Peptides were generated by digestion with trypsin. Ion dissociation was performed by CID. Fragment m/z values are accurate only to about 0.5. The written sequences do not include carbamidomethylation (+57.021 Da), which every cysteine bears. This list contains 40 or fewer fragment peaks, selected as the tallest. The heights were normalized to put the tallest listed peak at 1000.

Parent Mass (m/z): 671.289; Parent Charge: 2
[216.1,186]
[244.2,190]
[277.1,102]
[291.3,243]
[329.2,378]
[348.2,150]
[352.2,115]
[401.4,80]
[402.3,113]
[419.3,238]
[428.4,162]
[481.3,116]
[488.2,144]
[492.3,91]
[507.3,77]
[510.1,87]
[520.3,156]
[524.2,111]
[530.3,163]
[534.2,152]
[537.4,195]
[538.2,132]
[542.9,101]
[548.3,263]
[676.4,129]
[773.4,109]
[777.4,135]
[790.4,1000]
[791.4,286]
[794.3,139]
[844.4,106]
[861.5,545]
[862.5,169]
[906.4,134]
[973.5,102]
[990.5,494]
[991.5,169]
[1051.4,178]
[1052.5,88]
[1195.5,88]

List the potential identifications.
GFM(ox)EANQEQGSK, probability 99%

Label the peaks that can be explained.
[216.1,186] [y2-H2O]
[244.2,190] [unknown]
[277.1,102] [unknown]
[291.3,243] [y3]
[329.2,378] [unknown]
[348.2,150] [unknown]
[352.2,115] [b3]
[401.4,80] [y4-H2O]
[402.3,113] [y4-NH3]
[419.3,238] [y4]
[428.4,162] [unknown]
[481.3,116] [b4]
[488.2,144] [unknown]
[492.3,91] [unknown]
[507.3,77] [unknown]
[510.1,87] [unknown]
[520.3,156] [unknown]
[524.2,111] [a5]
[530.3,163] [y5-H2O]
[534.2,152] [b5-H2O]
[537.4,195] [unknown]
[538.2,132] [unknown]
[542.9,101] [unknown]
[548.3,263] [y5]
[676.4,129] [y6]
[773.4,109] [y7-NH3]
[777.4,135] [b7-NH3]
[790.4,1000] [y7]
[791.4,286] [y7 iso1]
[794.3,139] [b7]
[844.4,106] [y8-NH3]
[861.5,545] [y8]
[862.5,169] [y8 iso1]
[906.4,134] [b8-NH3]
[973.5,102] [y9-NH3]
[990.5,494] [y9]
[991.5,169] [y9 iso1]
[1051.4,178] [b9]
[1052.5,88] [b9 iso1]
[1195.5,88] [b11]

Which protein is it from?
Uncharacterized protein (B9G79_01720, A0A1Z3N4H1, Bdellovibrio bacteriovorus), residues 79 to 90.

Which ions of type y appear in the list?
y3, y4, y5, y6, y7, y8 and y9.

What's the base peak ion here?
It is y7 at m/z 790.4: the last 7 residues (NQEQGSK), charge 1+.